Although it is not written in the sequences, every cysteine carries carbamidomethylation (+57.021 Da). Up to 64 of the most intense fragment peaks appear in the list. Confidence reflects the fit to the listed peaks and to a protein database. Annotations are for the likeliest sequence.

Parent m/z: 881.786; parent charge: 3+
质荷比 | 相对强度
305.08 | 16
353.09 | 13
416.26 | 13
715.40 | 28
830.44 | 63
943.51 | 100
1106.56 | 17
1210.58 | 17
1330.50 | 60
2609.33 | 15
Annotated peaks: y3 +LQR at 416.26 | y6 +EGI at 715.40 | y7 +D at 830.44 | y8 +I at 943.51
Proposed peptide: LPLGFTFSYPATQNYIDEGILQR
Probability correct: 60%

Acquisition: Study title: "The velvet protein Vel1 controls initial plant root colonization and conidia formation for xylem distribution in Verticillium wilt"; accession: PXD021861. The biological material was derived from Verticillium dahliae JR2. Sample conditions: strain: JR2; material: mycelium; medium: potato dextrose medium; time: 72 h growth; extract: GFP-Trap affinity pull-down. Peptides were generated by digestion with trypsin. Recorded on Q Exactive HF. Multiply charged fragments may be listed at their singly charged m/z, since the data were charge-deconvoluted.